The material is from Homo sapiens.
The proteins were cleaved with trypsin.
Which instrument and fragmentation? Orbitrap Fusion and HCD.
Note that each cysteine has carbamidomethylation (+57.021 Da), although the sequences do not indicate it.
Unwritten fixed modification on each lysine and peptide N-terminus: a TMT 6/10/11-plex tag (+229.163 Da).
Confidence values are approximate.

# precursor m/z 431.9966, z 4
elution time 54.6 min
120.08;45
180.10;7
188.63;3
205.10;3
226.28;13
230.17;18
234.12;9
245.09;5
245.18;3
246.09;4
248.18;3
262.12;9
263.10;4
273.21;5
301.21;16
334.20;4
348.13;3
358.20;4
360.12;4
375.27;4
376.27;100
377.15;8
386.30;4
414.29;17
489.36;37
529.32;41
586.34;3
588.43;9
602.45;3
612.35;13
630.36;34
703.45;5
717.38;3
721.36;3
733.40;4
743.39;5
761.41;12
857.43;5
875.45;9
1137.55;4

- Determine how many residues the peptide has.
  The peptide has 11 residues.

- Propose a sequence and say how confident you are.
  ALDTMNFDVIK
Est. probability: 99%

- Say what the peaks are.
  imm. F at 120.08, cleaved tag at 230.17, NF-CO internal at 234.12, y2(2+) at 245.18, MN internal at 246.09, NF internal at 262.12, FD internal at 263.10, a1 at 273.21, b1 at 301.21, y1 at 376.27, NFD internal at 377.15, a2 at 386.30, b2 at 414.29, y2 at 489.36, b3 at 529.32, y3 at 588.43, b4-H2O at 612.35, b4 at 630.36, y4 at 703.45, b5-H2O at 743.39, b5 at 761.41, b6-H2O at 857.43, b6 at 875.45, b8 at 1137.55